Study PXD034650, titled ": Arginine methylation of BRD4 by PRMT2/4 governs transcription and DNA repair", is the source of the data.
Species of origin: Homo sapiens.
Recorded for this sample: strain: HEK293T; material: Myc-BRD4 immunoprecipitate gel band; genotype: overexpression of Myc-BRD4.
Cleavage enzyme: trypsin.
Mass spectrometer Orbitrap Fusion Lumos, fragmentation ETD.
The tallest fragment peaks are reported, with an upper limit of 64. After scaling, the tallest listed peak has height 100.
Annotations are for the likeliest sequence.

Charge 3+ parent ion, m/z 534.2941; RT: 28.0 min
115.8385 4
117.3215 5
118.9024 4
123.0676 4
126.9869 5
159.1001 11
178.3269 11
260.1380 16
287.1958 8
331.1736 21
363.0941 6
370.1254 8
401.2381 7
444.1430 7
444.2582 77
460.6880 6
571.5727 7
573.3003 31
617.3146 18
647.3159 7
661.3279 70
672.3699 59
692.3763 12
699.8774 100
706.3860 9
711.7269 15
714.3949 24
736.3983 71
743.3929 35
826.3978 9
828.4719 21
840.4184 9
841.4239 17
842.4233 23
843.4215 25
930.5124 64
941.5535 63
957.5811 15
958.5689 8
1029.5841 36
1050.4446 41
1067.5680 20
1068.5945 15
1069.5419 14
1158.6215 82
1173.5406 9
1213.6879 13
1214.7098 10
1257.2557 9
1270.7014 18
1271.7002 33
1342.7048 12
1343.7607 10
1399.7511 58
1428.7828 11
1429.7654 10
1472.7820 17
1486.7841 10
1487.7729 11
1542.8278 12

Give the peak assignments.
  699.88 z12(2+)
  1158.62 c10
  444.26 z4
  736.40 c13(2+)
  661.33 c6
  930.51 c8
  941.55 z8
  672.37 z6
  1399.75 z12+H
  1029.58 c9
  743.39 z13(2+)
  1271.70 c11
  573.30 z5
  331.17 z3
  828.47 z7
  1270.70 c11-H
  260.14 z2
  1213.69 z10+H
  1486.78 z13+H

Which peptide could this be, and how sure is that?
VSEGDRLRVELAEK
Certainty: 99%
Other candidates: none in contention

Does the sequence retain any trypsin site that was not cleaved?
Yes; the enzyme missed 2, after R6 and R8.

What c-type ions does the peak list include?
c6, c8, c9, c10, c11 and c13.

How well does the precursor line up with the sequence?
Referenced to the computed m/z of 534.2933, the error is +1.5 ppm.

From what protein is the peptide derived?
Myosin-10 (MYH10, P35580), residues 1268 to 1281.